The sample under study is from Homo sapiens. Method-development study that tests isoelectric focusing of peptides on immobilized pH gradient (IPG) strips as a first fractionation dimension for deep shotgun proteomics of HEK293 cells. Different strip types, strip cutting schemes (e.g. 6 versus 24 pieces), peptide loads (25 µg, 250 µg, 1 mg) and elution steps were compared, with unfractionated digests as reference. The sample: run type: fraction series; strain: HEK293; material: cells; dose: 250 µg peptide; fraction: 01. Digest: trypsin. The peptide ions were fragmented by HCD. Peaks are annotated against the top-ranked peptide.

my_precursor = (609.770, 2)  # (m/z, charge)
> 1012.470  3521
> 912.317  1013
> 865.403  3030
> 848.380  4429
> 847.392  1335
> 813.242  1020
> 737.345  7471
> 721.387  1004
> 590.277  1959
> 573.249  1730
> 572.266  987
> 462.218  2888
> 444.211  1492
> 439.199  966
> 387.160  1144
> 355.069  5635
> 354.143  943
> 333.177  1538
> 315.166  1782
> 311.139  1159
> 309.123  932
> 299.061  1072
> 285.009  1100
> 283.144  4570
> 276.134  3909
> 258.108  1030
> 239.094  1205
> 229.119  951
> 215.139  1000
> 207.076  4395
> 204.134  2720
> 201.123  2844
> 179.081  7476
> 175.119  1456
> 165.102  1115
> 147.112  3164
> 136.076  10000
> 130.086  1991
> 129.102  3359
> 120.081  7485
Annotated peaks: 120.081 imm F; 129.102 y1-H2O; 130.086 y1-NH3; 136.076 imm Y; 147.112 y1; 179.081 a1; 204.134 y2; 207.076 b1; 258.108 int QE; 276.134 int FQ; 315.166 y3-H2O; 333.177 y3; 354.143 b2; 444.211 y4-H2O; 462.218 y4; 572.266 y5-H2O; 573.249 y5-NH3; 590.277 y5; 737.345 y6; 847.392 y7-H2O; 848.380 y7-NH3; 865.403 y7; 1012.470 y8
Top candidate: [+43.0058]-YFQFQEEGK (very strong, 99%)
Modifications: carbamylation on the N-terminus | Molecular formula: C56H75N13O18 | Share of listed intensity explained: 74% | Protein match: Actin-related protein 2/3 complex subunit 2 (ARPC2, O15144) | Location: 128-136 | Species: Homo sapiens | Order taken from the database: none